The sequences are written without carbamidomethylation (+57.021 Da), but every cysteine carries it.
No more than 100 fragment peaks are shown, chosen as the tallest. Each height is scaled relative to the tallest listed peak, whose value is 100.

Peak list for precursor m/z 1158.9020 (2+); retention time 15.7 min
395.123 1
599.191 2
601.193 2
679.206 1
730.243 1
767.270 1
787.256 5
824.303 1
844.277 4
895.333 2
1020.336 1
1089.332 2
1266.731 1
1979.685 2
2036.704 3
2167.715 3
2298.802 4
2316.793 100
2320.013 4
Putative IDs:
- KSCSCGSGASDMGGMGGMGGM(+15.99)GMM: about even
- KSCSCGSGASDMGGMGGM(+15.99)GGMGMM: less likely
- KSCSCGSGASDMGGMGGMGGMGMM(+15.99): less likely
- KSCSCGSGASDMGGMGGMGGMGM(+15.99)M: less likely
From protein: Chaperonin GroEL (groEL, B2UKV8)
Species: Akkermansia muciniphila
Annotated peaks (top candidate): y6 (599.191), y7 (730.243), b7 (767.270), y8 (787.256), b8 (824.303), y9 (844.277), b9 (895.333), b21 (1979.685), b22 (2036.704), b23 (2167.715), p (2316.793)

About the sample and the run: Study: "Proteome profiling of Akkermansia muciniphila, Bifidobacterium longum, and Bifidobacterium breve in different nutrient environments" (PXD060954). Sampled organism(s): Akkermansia muciniphila ATCC BAA-835. Sample conditions: strain: ATCC BAA-835; treatment: monoculture; medium: BHI base medium; material: cell pellet; time: 24 h. The protease used was trypsin. Instrument = timsTOF Pro.